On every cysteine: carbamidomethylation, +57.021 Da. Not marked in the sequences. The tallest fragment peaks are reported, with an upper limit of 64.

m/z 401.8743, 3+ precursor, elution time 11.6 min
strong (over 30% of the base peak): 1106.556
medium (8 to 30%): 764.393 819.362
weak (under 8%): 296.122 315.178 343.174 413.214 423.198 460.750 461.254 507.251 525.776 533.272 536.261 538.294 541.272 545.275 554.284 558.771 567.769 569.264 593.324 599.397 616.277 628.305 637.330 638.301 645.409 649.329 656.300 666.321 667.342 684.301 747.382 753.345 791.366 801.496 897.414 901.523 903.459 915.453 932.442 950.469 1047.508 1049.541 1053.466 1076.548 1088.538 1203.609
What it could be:
1) PGERPESYLR | confident
PTMs: none
Elemental formula: C52H82N16O17
Intensity explained: 69%
Bonds covered: 7 of 9
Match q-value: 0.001
Protein's organism: Mus musculus
Observed mass: 1202.601 Da
Cleavage: one end was not made by the enzyme
Order taken from the database: Y8-R10
Marked peaks: 1106.556 -> y9, 764.393 -> y6, 903.459 -> y7-NH3, 1203.609 -> parent, 538.294 -> y4, 667.342 -> y5, 1049.541 -> y8, 1088.538 -> y9-H2O, 666.321 -> b6, 343.174 -> internal GER, 649.329 -> y5-H2O, 423.198 -> b4-NH3, 545.275 -> y9-NH3^2+, 460.750 -> y7^2+, 753.345 -> b7

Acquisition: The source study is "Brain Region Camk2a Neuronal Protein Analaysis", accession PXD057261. Sampled organism(s): Mus musculus. Brain tissue sonicated in urea/SDS lysis buffer, lipid and nucleic acid removal, pre-clearing, enrichment of azide-labelled proteins on DBCO agarose beads, digestion, desalting; nanoElute C18 25 cm, 32 min gradient, timsTOF Pro DDA-PASEF. Conditions of this sample: extract: BONCAT-labelled protein enrichment (DBCO beads). Protease used: trypsin. The peptides were measured on timsTOF Pro.